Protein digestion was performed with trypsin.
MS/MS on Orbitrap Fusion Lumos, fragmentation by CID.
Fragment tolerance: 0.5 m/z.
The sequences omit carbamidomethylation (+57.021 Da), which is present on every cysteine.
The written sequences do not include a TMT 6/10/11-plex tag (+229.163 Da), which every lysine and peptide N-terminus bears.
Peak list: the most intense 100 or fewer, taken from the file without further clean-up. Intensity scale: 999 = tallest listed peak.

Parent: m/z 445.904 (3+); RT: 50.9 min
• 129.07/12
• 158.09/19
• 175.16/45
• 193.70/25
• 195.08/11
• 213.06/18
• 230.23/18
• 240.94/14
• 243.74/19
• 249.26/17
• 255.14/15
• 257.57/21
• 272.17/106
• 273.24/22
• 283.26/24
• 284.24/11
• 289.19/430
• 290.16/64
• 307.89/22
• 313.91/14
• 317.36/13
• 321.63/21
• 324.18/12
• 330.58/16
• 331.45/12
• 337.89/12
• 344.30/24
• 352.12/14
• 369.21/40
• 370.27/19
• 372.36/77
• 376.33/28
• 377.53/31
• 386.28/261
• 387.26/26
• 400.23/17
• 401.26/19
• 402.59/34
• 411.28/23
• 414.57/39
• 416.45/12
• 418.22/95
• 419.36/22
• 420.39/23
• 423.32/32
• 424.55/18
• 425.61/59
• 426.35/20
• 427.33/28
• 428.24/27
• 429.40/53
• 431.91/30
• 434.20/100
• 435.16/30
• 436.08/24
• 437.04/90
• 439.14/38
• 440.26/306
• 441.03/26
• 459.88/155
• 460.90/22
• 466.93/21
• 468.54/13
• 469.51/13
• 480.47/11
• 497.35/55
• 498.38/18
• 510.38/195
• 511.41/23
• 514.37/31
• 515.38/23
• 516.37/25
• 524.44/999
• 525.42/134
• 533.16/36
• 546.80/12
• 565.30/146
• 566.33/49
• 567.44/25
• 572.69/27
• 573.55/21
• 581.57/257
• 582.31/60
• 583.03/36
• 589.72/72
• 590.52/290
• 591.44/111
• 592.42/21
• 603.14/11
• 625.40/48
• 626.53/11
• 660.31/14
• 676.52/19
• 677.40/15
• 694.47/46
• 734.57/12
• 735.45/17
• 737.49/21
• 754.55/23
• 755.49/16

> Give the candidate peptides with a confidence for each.
RQQEFENR
Reliability: almost certain
Runners-up: none

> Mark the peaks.
y1 (175.16) | y2-NH3 (272.17) | y4++ (283.26) | y2 (289.19) | b1 or b4++ (386.28) | y3 (418.22) | y3 13C (419.36) | prec-H2O+++ (440.26) | b5++ (459.88) | b2-NH3 (497.35) | b2-NH3 13C (498.38) | b2 (514.37) | b6++ (524.44) | y4 (565.30) | y4 13C (566.33) | b7++ (581.57) | b3-NH3 (625.40) | b3-NH3 13C (626.53)